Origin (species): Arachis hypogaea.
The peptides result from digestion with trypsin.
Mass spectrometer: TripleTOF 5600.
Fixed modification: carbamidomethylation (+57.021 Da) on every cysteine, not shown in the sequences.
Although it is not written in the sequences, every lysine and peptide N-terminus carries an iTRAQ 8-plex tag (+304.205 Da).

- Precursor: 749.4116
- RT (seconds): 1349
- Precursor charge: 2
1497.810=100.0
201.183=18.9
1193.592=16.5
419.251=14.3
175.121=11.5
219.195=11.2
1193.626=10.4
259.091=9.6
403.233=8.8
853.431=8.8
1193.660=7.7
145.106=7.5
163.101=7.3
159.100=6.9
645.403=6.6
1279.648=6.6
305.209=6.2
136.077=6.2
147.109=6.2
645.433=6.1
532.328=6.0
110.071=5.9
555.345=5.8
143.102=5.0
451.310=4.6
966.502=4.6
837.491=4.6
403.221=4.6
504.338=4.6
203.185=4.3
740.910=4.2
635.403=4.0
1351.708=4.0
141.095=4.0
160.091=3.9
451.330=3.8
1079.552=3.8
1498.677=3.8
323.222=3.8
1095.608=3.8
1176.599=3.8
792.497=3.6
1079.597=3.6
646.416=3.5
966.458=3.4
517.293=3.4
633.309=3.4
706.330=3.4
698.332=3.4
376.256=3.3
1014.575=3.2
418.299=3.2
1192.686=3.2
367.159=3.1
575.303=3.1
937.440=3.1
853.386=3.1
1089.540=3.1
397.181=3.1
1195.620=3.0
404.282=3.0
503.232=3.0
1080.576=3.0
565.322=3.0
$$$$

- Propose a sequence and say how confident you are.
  {"NLIFSTDVER": 0.98}

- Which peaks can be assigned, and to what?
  {"y1": 175.121, "y3": 403.233, "b1": 419.251, "a2": 504.338, "b3": 645.433, "y6": 706.330, "prec-NH3^2": 740.910, "b4": 792.497, "y8": 966.502, "y9": 1079.552, "b7": 1095.608}

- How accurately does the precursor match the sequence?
  theoretical_mz=749.4144; error=-3.7 ppm.

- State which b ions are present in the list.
  b1, b3, b4 and b7.

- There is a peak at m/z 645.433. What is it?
  The m/z 645.433 peak is b3, meaning the first 3 residues (NLI), charge 1+.